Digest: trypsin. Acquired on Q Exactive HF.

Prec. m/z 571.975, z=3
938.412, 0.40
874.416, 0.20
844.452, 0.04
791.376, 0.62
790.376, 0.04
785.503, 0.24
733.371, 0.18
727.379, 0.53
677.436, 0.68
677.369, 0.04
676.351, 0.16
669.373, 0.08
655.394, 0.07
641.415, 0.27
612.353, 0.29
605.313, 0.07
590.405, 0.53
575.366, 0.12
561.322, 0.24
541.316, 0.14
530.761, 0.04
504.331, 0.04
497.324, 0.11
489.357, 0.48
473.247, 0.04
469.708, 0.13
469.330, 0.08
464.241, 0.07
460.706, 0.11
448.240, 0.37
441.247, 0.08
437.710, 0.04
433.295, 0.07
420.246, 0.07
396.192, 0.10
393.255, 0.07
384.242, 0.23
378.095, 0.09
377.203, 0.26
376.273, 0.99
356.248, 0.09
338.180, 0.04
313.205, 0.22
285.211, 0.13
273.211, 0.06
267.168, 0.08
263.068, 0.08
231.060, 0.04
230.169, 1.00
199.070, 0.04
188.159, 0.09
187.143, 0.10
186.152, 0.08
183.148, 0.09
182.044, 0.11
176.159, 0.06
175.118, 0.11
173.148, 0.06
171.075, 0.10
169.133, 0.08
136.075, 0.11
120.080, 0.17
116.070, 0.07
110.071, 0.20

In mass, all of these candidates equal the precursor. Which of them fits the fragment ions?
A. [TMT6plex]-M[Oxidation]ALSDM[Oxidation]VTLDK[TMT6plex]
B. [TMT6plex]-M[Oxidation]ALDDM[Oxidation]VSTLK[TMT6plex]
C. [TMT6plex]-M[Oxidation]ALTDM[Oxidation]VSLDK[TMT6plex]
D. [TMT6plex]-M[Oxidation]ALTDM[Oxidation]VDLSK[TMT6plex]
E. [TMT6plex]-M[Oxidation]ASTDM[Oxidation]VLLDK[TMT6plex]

Final answer: B, [TMT6plex]-M[Oxidation]ALDDM[Oxidation]VSTLK[TMT6plex]. Counting the matched b and y ions gives 5 for A, 10 for B, 5 for C, 5 for D and 4 for E.

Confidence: confident, 99%
Fragment matches: [(230.17, "whole tag"), (231.06, "internal-DD"), (263.07, "internal-DM[Oxidation]"), (376.27, "y1"), (377.20, "b1"), (378.10, "internal-DDM[Oxidation]"), (384.24, "b2-CH4SO"), (420.25, "a2"), (448.24, "b2"), (489.36, "y2"), (497.32, "b3-CH4SO"), (561.32, "b3"), (590.41, "y3"), (612.35, "b4-CH4SO"), (676.35, "b4"), (677.44, "y4"), (727.38, "b5-CH4SO"), (791.38, "b5"), (874.42, "b6-CH4SO"), (938.41, "b6")]